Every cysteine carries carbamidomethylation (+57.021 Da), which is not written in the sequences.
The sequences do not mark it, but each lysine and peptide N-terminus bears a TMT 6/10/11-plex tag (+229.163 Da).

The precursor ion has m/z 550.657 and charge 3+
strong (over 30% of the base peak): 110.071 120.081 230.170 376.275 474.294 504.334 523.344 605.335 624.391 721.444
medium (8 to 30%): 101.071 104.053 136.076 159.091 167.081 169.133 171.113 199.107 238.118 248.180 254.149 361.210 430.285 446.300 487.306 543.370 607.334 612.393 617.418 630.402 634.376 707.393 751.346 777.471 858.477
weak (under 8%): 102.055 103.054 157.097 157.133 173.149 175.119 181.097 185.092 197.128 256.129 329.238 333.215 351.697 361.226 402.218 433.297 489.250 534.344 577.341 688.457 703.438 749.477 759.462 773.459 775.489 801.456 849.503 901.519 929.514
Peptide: MIMPVGAPTFK, probability 99%
Modified residues: only the fixed ones | Formula: C71[13C]8H130N14[15N]2O17S2 | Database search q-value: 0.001 | Precursor neutral mass: 1648.949 Da | Specificity: one end was not made by the enzyme | Stretches of unproven order: P4-V5
Fragment assignments: {"immonium M": 104.053, "immonium F": 120.081, "int. VG": 157.097, "int. PV-CO": 169.133, "int. PT-CO": 171.113, "int. PT-H2O": 181.097, "int. PV": 197.128, "int. PT": 199.107, "tag ion": 230.170, "int. PVG": 254.149, "a1+": 333.215, "b1+": 361.210, "y4++": 361.226, "y1+": 376.275, "a2+": 446.300, "b2+": 474.294, "y2+": 523.344, "a3+": 577.341, "b3+": 605.335, "y3+": 624.391, "y4-H2O+": 703.438, "y4+": 721.444, "a5+": 773.459, "b5+": 801.456, "y6+": 849.503, "b6+": 858.477, "a7+": 901.519, "b7+": 929.514}

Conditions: Digestion was done with trypsin. Spectra from Q Exactive, fragmentation method HCD.